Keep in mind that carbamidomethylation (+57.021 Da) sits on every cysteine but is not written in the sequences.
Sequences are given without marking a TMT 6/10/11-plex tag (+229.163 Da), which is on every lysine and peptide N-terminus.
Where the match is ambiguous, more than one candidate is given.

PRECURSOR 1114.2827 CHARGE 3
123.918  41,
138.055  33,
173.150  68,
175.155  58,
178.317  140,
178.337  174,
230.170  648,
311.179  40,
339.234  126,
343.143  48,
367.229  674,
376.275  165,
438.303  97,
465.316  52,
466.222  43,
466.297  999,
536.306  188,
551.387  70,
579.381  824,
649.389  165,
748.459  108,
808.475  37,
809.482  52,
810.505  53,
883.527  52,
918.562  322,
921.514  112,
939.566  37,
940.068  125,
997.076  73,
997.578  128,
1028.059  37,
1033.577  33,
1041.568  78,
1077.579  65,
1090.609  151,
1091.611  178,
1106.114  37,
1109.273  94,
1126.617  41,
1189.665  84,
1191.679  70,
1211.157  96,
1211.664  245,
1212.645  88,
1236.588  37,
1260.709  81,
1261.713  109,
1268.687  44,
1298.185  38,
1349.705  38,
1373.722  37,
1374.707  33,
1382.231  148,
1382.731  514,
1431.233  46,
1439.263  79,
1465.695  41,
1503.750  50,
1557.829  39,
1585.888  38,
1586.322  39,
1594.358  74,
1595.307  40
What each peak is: y1 (376.28) | y2 (536.31) | y3 (649.39) | y4 (748.46) | y6 (918.56) | y7 (1033.58) | y8 (1090.61) | y9 (1189.67) | y10 (1260.71) | y11^2 (809.48) | y13^2 (939.57) | y14^2 (997.08) | b1 (367.23) | b2 (466.30) | b3 (579.38) | b6 (921.51) | a1 (339.23) | a2 (438.30) | a3 (551.39) | int PMN (343.14) | cleaved tag (230.17) | y14^2 isotope (997.58) | y8 isotope (1091.61) | y10 isotope (1261.71)
Possible identities:
* HVIPMNPNTDDLFKAVGDGIVLCK (confidence 99%)
PTMs: only the fixed ones
Elemental formula: C141[13C]12H249N34[15N]3O41S2
Explained intensity: 64%
Order taken from the database: P4-N6, P7-D10, L12-F13, G19-I20

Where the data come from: Organism: Homo sapiens. The digesting enzyme was trypsin. Acquired on Orbitrap Fusion Lumos with HCD.